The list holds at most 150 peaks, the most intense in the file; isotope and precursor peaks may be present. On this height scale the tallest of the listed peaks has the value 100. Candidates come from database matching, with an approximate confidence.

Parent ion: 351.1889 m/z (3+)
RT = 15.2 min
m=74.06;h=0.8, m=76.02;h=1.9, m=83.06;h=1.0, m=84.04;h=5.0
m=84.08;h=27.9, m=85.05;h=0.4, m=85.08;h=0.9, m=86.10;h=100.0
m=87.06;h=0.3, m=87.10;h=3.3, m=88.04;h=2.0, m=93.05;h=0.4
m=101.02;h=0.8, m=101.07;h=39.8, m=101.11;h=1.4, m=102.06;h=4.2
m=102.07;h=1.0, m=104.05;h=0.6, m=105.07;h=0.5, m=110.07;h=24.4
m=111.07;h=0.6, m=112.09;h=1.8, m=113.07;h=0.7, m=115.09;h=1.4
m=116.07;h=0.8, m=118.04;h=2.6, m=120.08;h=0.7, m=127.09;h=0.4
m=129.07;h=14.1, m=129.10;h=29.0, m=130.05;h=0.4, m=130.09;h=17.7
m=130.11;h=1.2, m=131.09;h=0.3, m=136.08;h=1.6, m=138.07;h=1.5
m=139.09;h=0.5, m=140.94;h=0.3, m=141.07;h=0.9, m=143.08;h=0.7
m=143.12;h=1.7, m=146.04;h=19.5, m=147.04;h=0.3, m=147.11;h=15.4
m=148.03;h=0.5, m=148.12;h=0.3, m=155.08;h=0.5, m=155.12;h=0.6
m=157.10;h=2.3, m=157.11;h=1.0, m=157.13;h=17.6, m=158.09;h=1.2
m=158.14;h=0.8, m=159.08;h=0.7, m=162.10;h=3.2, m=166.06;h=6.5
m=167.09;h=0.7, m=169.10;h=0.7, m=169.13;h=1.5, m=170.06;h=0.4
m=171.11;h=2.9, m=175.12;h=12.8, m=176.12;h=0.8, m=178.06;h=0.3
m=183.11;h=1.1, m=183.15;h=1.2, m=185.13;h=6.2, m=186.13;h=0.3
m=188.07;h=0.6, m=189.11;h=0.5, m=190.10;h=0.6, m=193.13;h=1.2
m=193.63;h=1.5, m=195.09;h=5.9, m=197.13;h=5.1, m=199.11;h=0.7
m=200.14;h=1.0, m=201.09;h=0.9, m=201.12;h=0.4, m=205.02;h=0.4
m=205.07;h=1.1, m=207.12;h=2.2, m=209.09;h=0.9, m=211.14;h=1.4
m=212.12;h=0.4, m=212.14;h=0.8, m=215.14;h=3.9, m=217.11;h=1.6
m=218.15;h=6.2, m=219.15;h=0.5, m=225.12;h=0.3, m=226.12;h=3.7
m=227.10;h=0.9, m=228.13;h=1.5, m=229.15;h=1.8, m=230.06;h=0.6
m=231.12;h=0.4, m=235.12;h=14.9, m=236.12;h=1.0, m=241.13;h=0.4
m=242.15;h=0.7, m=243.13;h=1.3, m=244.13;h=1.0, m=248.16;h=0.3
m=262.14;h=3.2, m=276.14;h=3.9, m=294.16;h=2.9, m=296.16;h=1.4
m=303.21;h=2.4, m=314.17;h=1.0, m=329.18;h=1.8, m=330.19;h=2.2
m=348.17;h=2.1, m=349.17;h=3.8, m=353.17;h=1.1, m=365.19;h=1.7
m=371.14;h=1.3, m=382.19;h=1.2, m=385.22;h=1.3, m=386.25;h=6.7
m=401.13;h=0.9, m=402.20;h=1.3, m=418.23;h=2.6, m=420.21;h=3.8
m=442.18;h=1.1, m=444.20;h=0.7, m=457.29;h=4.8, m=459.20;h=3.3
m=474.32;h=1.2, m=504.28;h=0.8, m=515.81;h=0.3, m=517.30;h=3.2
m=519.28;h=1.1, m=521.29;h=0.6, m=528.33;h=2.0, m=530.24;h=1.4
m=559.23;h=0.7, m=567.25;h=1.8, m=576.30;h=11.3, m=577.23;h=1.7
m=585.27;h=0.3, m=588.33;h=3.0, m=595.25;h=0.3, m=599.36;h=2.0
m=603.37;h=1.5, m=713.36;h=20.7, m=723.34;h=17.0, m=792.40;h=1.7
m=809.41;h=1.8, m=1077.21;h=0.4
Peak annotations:
| m/z | ion |
|---|---|
| 147.11 | y1 +K |
| 74.06 | y1²⁺ |
| 262.14 | y2 +D |
| 349.17 | y3 +S |
| 420.21 | y4 +A |
| 519.28 | y5 +V |
| 576.30 | y6 +G |
| 713.36 | y7 +H |
| 129.07 | b2 +GA |
| 242.15 | b3 +L |
| 129.10 | y1-H2O |
| 130.09 | y1-NH3 |
| 244.13 | y2-H2O |
| 402.20 | y4-H2O |
| 348.17 | y7-H2O²⁺ |
| 792.40 | y8-H2O |
| 101.07 | a2 |
| 141.07 | int AS-H2O |
| 143.12 | int VA-CO |
| 157.10 | int GV |
| 157.13 | int AL-CO |
| 159.08 | int AS |
| 167.09 | int HG-CO |
| 171.11 | int VA |
| 183.15 | int LP-CO |
| 185.13 | int AL |
| 195.09 | int HG |
| 207.12 | int PH-CO |
| 211.14 | int LP |
| 228.13 | int GVA |
| 235.12 | int PH |
| 294.16 | int HGV |
| 365.19 | int HGVA |
| 84.08 | K-NH3 immonium |
| 86.10 | L/I immonium |
| 88.04 | D immonium |
| 101.11 | K immonium |
| 110.07 | H immonium |
| 85.08 | K-NH3 immonium isotope |
| 87.10 | L/I immonium isotope |
| 102.07 | a2 isotope |
| 111.07 | H immonium isotope |
| 130.11 | y1-H2O isotope |
| 131.09 | y1-NH3 isotope |
| 148.12 | y1 isotope |
| 158.14 | int AL-CO isotope |
| 186.13 | int AL isotope |
| 236.12 | int PH isotope |
Call: GALPHGVASDK, probability 0.99
Modifications: none
Molecular formula: C45H74N14O15
Calculated monoisotopic mass: 1050.5458 Da
Error: -0.9 ppm
Share of listed intensity explained: 67%
Protein match: Xaa-Pro aminopeptidase (BG04_1390, A0A0B6AHX6)
Species: Priestia megaterium
Stretches of unproven order: G1-A2

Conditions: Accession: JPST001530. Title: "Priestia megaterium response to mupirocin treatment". Sample from Priestia megaterium NBRC 15308 = ATCC 14581. Recorded for this sample: strain: NBRC 15308 (ATCC 14581). The enzyme used for digestion was trypsin. MS/MS acquired on Q Exactive.